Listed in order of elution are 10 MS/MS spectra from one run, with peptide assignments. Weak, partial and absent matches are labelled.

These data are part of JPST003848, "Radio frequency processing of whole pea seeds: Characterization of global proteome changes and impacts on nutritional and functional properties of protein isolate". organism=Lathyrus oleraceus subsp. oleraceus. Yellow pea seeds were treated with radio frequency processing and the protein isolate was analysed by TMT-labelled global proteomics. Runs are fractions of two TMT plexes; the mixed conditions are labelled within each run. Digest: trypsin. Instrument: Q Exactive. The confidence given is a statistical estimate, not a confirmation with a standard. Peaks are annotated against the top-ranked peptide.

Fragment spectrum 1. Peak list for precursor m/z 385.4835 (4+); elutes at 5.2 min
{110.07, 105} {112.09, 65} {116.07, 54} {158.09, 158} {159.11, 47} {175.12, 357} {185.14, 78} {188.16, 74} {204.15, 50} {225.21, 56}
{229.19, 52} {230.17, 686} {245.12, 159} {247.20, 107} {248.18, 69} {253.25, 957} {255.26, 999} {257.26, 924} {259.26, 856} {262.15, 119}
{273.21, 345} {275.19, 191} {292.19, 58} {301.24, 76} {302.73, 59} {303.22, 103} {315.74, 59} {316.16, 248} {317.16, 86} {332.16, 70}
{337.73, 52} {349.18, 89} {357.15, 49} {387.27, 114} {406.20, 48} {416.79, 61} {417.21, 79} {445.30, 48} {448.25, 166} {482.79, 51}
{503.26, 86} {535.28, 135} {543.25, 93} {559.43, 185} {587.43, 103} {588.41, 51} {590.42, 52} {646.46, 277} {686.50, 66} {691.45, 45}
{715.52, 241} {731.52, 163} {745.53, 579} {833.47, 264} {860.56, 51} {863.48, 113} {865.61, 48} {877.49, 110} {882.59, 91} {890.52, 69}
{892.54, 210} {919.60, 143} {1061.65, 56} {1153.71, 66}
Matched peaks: none made
Proposed peptide: unassigned

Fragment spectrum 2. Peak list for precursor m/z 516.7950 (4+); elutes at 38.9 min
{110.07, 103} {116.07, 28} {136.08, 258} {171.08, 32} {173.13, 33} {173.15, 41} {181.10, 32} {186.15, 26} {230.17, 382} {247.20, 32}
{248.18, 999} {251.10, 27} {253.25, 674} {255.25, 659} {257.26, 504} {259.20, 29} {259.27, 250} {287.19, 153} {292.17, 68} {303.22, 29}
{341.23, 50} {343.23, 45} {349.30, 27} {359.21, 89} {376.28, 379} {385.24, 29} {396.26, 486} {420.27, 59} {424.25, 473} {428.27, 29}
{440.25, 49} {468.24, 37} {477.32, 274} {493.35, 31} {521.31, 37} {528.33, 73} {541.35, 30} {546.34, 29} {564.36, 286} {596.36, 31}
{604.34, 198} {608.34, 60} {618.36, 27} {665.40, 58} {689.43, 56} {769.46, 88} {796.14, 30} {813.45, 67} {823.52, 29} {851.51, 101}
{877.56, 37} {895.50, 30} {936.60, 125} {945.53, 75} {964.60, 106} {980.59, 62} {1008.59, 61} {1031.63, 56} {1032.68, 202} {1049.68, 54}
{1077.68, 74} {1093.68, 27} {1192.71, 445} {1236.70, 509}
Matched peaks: none made
Proposed peptide: none found

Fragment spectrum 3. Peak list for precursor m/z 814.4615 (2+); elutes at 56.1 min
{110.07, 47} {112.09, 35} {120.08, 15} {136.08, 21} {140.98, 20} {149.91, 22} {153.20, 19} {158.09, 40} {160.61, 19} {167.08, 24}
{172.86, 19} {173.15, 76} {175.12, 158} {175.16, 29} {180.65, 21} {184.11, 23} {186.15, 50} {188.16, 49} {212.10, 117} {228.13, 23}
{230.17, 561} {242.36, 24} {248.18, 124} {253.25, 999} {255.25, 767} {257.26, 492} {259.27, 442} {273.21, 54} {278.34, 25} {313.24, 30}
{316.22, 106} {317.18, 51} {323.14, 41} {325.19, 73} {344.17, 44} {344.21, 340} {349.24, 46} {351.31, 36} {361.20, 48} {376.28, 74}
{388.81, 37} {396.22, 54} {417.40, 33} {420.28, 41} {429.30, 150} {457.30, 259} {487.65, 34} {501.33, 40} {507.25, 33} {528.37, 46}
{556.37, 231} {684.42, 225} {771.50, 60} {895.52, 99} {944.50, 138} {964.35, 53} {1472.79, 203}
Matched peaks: 112.09 -> imm(R-NH3), 158.09 -> y1-NH3, 175.12 -> y1, 230.17 -> tag ion, 316.22 -> a1, 325.19 -> int. VQP, 344.17 -> y2-NH3, 344.21 -> b1, 361.20 -> y2, 396.22 -> int. PNLA, 429.30 -> a2, 457.30 -> b2, 528.37 -> a3, 556.37 -> b3, 684.42 -> b4, 895.52 -> b6, 944.50 -> y8
Proposed peptide: [TMT6plex]-NLVQPNLASTWR
How sure: 45%
Alternatives: [TMT6plex]-NLVQPNIASTWR (prob. 45%)
Mass alone cannot separate the I and L versions.

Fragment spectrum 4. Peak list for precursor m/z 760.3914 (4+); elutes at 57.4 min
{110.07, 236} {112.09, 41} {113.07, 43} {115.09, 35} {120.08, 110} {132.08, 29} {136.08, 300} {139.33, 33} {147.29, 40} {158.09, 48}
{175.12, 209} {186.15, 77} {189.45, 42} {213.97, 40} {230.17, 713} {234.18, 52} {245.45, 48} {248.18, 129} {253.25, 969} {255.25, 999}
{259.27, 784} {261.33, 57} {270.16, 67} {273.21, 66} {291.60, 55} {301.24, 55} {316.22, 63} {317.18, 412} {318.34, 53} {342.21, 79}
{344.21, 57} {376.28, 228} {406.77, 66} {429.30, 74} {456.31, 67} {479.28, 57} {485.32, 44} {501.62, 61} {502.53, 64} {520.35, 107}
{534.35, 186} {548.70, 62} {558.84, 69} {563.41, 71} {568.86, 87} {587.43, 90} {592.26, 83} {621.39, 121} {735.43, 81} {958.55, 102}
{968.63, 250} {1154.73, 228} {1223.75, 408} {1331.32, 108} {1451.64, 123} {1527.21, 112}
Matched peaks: 110.07 -> imm(H), 112.09 -> imm(R-NH3), 136.08 -> imm(Y), 158.09 -> y1-NH3, 175.12 -> y1, 230.17 -> tag ion, 406.77 -> b3 2+, 456.31 -> b4 2+, 534.35 -> b6 2+, 568.86 -> b7-H2O 2+, 587.43 -> b1, 621.39 -> b8 2+, 968.63 -> b5, 1154.73 -> b7, 1223.75 -> b8-H2O
Proposed peptide: [+229.1629]-K[+229.1629]PQVGVSSVWYEGNTC[+45.9877]NM[+15.9949]HLLR
How sure: 90%

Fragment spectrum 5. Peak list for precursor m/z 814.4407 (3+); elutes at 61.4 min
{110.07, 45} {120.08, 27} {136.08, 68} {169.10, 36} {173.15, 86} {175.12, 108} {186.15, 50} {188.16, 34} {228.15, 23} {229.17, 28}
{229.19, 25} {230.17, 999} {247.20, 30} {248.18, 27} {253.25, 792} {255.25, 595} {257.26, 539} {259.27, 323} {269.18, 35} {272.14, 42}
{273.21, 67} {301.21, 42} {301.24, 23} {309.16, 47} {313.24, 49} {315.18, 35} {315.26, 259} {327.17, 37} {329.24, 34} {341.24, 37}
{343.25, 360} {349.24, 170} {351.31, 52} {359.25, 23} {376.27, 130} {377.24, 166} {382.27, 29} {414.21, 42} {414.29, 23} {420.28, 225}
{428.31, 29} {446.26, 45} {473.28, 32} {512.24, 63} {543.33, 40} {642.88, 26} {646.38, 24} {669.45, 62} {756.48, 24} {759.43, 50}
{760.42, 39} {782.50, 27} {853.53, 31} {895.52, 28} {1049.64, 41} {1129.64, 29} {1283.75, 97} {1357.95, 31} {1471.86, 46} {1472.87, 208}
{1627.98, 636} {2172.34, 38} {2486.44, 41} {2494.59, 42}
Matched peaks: none made
Proposed peptide: unknown

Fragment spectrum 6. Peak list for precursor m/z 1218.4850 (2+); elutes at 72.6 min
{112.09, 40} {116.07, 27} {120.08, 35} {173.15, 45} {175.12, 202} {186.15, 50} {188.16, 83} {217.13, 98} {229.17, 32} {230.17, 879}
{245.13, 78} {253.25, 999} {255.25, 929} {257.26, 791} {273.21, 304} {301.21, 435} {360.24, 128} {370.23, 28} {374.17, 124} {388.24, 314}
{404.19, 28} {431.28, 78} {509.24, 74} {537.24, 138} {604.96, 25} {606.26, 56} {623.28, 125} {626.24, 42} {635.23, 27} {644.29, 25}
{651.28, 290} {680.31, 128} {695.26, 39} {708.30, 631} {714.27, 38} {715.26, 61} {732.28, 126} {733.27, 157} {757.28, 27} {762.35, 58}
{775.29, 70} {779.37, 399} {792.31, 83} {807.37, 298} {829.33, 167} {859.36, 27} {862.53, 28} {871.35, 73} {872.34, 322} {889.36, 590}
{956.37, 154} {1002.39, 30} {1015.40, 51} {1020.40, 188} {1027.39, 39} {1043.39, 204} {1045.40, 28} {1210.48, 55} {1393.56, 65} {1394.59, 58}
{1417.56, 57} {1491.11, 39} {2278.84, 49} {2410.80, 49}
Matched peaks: none made
Proposed peptide: no reliable match

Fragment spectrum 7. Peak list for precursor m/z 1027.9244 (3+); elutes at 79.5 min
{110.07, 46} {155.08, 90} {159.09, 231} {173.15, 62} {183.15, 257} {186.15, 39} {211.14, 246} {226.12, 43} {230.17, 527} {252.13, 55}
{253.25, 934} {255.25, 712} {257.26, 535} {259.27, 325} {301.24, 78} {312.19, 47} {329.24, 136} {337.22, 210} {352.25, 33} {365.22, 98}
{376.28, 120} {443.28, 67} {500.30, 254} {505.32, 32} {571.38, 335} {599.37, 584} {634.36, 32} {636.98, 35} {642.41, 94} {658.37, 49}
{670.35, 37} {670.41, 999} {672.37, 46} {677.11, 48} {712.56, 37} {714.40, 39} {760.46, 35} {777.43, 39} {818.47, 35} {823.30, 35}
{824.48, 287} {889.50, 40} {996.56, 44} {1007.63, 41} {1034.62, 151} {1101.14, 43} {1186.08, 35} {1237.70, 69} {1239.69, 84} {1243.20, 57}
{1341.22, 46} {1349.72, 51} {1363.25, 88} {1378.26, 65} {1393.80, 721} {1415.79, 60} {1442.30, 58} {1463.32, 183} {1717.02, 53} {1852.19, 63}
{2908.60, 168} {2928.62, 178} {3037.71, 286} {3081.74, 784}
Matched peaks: none made
Proposed peptide: unassigned

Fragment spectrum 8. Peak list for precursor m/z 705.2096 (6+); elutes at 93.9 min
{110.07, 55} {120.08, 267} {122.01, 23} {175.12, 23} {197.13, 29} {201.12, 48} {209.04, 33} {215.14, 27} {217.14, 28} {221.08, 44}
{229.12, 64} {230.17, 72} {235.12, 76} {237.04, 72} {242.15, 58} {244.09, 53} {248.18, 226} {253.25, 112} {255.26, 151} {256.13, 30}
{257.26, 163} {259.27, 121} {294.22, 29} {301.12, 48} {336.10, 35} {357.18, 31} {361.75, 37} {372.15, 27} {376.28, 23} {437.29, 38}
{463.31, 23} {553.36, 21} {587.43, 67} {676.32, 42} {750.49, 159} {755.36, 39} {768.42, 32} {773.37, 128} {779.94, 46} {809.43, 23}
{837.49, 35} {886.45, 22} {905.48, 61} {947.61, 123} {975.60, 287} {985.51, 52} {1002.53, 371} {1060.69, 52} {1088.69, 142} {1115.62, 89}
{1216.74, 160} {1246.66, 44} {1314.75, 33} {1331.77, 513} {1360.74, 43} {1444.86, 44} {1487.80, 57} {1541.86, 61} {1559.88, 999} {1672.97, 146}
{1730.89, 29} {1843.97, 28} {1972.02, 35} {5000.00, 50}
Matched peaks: none made
Proposed peptide: unassigned

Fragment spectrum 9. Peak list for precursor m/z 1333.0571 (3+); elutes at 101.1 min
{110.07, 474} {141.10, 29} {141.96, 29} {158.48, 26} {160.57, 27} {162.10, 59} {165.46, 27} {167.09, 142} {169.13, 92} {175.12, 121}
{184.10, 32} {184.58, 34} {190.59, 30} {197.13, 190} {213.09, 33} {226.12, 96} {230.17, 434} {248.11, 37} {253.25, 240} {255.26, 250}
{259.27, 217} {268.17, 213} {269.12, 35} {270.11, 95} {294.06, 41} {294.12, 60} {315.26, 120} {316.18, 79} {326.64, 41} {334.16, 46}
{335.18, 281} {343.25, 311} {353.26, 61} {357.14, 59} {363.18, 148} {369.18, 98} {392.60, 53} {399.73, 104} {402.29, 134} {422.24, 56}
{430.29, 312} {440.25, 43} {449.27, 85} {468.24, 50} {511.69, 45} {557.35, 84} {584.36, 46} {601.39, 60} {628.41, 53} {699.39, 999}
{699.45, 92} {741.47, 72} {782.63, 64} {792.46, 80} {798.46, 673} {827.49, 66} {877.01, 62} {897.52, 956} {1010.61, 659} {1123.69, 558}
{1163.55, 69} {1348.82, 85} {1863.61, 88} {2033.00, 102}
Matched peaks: none made
Proposed peptide: unidentified

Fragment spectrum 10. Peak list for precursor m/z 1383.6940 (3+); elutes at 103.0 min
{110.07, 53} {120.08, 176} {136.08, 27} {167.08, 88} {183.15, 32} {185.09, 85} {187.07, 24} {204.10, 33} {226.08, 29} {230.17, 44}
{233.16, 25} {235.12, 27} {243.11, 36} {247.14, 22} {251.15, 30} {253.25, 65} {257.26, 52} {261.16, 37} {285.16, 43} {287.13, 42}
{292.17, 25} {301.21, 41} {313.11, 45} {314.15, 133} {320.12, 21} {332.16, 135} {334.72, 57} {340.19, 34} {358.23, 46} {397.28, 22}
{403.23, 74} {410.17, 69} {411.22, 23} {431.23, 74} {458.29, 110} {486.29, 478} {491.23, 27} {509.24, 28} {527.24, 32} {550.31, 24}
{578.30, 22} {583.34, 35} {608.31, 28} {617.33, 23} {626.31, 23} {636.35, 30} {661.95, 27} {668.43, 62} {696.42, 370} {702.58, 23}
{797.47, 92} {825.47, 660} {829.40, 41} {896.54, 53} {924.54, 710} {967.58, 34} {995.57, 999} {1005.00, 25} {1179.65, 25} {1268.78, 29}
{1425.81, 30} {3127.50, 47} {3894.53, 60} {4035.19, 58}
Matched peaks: none made
Proposed peptide: none found